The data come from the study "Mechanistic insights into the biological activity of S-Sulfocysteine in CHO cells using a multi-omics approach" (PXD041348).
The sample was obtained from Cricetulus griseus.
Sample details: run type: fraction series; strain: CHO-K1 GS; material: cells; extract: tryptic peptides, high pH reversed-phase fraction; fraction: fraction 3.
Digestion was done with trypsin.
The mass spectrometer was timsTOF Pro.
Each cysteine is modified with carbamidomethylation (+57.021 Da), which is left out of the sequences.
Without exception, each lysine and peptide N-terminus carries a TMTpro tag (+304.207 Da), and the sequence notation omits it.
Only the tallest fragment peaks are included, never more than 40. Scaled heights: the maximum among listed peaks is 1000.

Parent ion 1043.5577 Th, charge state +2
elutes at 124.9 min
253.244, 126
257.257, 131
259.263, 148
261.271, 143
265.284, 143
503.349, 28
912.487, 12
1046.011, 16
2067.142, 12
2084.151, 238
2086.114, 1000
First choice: VVPNPFSESAGDMK
P(correct): 60%
Not ruled out: another sequence or form - 40%
Fragment ions: 503.35 b2, 912.49 y6, 2086.11 precursor